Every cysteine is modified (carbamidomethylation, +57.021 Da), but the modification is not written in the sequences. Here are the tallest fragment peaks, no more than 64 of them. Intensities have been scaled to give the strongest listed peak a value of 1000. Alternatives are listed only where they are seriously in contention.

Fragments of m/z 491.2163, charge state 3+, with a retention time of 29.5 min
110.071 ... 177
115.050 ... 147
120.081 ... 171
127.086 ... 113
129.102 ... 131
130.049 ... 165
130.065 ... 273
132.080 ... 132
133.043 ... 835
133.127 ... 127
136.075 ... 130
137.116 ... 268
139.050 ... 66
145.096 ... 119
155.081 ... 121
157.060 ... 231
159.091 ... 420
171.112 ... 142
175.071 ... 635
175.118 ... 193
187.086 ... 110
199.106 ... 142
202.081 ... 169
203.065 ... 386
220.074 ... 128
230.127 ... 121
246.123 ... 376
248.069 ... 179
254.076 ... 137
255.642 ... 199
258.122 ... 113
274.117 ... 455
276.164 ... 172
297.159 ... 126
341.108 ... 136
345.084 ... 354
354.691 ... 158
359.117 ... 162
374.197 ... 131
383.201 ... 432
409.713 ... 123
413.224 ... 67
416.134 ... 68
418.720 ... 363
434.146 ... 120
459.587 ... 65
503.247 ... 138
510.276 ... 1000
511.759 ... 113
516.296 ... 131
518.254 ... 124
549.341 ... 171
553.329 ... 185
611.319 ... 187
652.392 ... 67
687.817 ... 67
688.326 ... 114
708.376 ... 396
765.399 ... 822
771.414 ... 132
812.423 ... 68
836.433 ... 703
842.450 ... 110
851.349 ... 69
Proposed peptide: DSCSWAGPTPHTR, probability 99%
Mods: only the fixed ones
Formula: C61H90N20O21S
Calculated mass: 1470.6310 Da
Explained intensity: 72%
Bonds covered: 10 of 12
From protein: Zinc finger protein GLI2 (GLI2, P10070)
Organism: Homo sapiens
Precursor neutral mass: 1470.627 Da
Order not shown by the fragments: D1-S2, C3-S4
Assignments: 175.12: y(1); 276.16: y(2); 413.22: y(3); 510.28: y(4); 255.64: y(4)++; 611.32: y(5); 708.38: y(6); 354.69: y(6)++; 765.40: y(7); 383.20: y(7)++; 836.43: y(8); 418.72: y(8)++; 511.76: y(9)++; 203.07: b(2); 297.16: y(5)-H2O++; 374.20: y(7)-H2O++; 409.71: y(8)-H2O++; 503.25: y(9)-NH3++; 345.08: b(3)-H2O; 175.07: a(2); 127.09: GP-CO internal; 155.08: GP internal; 171.11: PT-CO internal; 199.11: PT internal; 220.07: SC-CO internal; 230.13: WA-CO internal; 246.12: SW-CO internal; 248.07: SC internal; 258.12: WA internal; 274.12: SW internal; 416.13: CSW-H2O internal; 434.15: CSW internal; 110.07: imm. H; 133.04: imm. C(cam); 159.09: imm. W

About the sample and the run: In terms of species, the sample is from Homo sapiens. Recorded for this sample: extract: whole proteome; method: triplex SILAC (light/medium/heavy), basic reversed-phase fractionation, Q Exactive; silac mix: light lenalidomide 1 uM, medium lenalidomide 10 uM, heavy DMSO; fraction: 17. Enzyme used for proteolysis: trypsin. Fragmentation method: HCD.